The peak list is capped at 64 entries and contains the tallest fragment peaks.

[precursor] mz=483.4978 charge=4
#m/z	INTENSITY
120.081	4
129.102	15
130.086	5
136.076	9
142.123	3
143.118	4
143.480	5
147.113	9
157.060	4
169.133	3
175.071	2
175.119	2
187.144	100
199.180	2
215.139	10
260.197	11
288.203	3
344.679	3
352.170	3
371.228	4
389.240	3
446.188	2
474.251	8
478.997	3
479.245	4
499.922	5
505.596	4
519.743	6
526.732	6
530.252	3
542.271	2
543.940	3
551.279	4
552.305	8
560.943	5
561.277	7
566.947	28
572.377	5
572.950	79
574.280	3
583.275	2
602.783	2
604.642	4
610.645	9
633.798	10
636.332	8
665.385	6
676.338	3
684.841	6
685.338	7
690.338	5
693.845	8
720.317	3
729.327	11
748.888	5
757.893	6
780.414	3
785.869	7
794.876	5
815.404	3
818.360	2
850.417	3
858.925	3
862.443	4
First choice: TISDKDGIAVIDLYELK with a calcium ion in place of two protons (+37.947 Da) (unlocalised) 90%
Protein: Condensin complex subunit capg-1 (capg-1, G5EFJ4)
Residues: 680-696
Neutral mass: 1929.962 Da
Identified fragments:
129.102 → y1-H2O
130.086 → y1-NH3
136.076 → imm. Y
147.113 → y1
187.144 → a2
215.139 → b2
260.197 → y2
371.228 → y3-H2O
389.240 → y3
446.188 → internal SDKD
478.997 → precursor-H2O++++
479.245 → precursor-NH3++++
505.596 → y13+++
542.271 → y9-H2O++
543.940 → y14+++
551.279 → y9++
552.305 → y4
572.950 → y15+++
610.645 → y16+++
633.798 → b12++
636.332 → y11++
665.385 → y5
684.841 → y12-H2O++
685.338 → y12-NH3++
690.338 → b13++
693.845 → y12++
748.888 → y13-H2O++
757.893 → y13++
815.404 → y14++
818.360 → y6
858.925 → y15++

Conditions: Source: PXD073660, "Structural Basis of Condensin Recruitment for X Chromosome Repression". The sample was prepared from Caenorhabditis elegans. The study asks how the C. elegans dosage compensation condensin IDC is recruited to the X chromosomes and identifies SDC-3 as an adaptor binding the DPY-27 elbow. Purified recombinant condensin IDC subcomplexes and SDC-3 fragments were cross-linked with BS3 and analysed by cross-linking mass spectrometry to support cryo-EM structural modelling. Recorded for this sample: treatment: BS3 cross-linking; dose: 0.5 mM BS3; extract: in-gel trypsin digest of cross-linked bands. enzyme=trypsin. Instrument | Orbitrap Ascend.